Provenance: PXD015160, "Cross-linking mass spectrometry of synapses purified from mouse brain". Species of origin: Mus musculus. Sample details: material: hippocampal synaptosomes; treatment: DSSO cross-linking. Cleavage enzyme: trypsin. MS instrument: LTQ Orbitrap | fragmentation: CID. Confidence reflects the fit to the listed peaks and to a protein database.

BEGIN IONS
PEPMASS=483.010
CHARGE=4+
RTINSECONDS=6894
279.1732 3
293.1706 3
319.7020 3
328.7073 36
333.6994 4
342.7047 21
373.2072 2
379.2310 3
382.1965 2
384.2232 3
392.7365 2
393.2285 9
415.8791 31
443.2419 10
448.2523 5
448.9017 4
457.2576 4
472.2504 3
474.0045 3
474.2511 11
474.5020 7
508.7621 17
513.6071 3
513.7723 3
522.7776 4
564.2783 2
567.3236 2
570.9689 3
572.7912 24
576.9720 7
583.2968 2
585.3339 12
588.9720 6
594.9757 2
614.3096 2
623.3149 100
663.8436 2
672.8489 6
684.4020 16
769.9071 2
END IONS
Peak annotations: 373.2072 -> y3 +PEK, 443.2419 -> y7++, 508.7621 -> y8++ +M, 572.7912 -> y9++ +Q, 382.1965 -> y9+++, 623.3149 -> y10++ +T, 415.8791 -> y10+++, 672.8489 -> y11++ +V, 448.9017 -> y11+++, 576.9720 -> y14+++ +RDL, 472.2504 -> b4, 585.3339 -> b5 +L, 293.1706 -> b5++, 684.4020 -> b6 +V, 342.7047 -> b6++, 393.2285 -> b7++ +T, 457.2576 -> b8++ +Q, 522.7776 -> b9++ +M, 594.9757 -> b15+++, 564.2783 -> y9-NH3++, 614.3096 -> y10-H2O++, 663.8436 -> y11-H2O++, 567.3236 -> b5-H2O, 333.6994 -> b6-H2O++, 384.2232 -> b7-H2O++, 448.2523 -> b8-H2O++, 513.7723 -> b9-H2O++, 769.9071 -> b13-H2O++
Ranking:
1. SIRDLVTQMINREPEK: secure, 99%
PTMs: none; Molecular formula: C81H141N25O27S; Bond coverage: 9 of 15; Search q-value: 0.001; Source protein: Phosphoinositide 3-kinase regulatory subunit 4 (Pik3r4, Q8VD65); Taxon: Mus musculus; Measured neutral mass: 1928.011 Da; Order taken from the database: S1-I2, R3-D4, I10-E13, P14-E15